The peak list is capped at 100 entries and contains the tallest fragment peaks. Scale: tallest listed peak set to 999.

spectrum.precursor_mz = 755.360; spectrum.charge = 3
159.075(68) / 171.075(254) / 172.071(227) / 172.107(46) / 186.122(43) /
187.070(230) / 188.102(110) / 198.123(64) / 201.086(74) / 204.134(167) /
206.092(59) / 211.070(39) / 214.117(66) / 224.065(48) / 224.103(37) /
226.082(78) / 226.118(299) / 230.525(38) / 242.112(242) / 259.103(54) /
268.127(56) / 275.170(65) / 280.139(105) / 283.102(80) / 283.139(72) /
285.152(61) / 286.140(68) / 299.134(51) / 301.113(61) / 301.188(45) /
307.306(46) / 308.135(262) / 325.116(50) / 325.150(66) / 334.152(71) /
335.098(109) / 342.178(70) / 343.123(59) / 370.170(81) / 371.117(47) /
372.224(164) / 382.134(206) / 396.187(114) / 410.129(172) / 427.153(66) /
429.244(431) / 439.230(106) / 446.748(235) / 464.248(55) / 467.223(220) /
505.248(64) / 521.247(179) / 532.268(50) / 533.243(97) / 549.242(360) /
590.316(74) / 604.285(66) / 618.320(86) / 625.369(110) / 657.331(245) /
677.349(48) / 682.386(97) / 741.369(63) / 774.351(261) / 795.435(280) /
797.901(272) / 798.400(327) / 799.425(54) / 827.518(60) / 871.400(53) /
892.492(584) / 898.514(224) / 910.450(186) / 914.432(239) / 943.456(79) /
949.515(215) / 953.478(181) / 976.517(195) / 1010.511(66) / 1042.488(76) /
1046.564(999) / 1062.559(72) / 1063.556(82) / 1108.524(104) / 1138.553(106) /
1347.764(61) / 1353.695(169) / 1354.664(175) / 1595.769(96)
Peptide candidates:
1. GENGSPGAP[Oxidation]GAP[Oxidation]GHPGPP[Oxidation]GPVGPAGK - 0.65
2. GENGSPGAP[Oxidation]GAPGHP[Oxidation]GPP[Oxidation]GPVGPAGK - 0.05
Too few site-determining ions to place the modification firmly.
Peak assignments, taking the likeliest candidate: 1046.564 y12 | 892.492 y10 | 429.244 y5 | 549.242 P[Oxidation]GAP[Oxidation]GH internal | 798.400 y18^2+ isotope | 226.118 PGA internal | 795.435 y9 | 797.901 y18^2+ | 308.135 P[Oxidation]GH internal | 242.112 GSP internal | 446.748 y10^2+ | 187.070 b2 | 467.223 PGAP[Oxidation]GA internal | 949.515 y11 | 910.450 y21^2+ | 1353.695 y15 | 204.134 y2 | 372.224 y4 | 396.187 PGAP[Oxidation]G internal | 625.369 y7 | 682.386 y8 | 283.102 b3-H2O | 283.139 GPAG internal | 159.075 a2 | 325.150 GPP[Oxidation]G internal | 427.153 b5-H2O | 275.170 y3 | 741.369 y17^2+ | 301.113 b3 | 268.127 GPP[Oxidation] internal | 464.248 PP[Oxidation]GPV internal | 259.103 NGS internal | 299.134 GSPG internal | 677.349 y15^2+ | 186.122 y2-H2O | 224.103 GSP-H2O internal

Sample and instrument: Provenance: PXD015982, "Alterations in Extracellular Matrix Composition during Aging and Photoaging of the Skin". The origin of the sample is Homo sapiens. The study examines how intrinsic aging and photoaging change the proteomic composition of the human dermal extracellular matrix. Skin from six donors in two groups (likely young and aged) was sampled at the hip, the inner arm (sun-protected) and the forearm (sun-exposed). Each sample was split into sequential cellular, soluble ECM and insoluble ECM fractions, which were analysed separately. The sample: material: skin, inner arm (sun-protected); extract: insoluble ECM fraction (CNBr digest). Proteolysis: trypsin. The measurements used LTQ Orbitrap Velos as the mass spectrometer and HCD for fragmentation.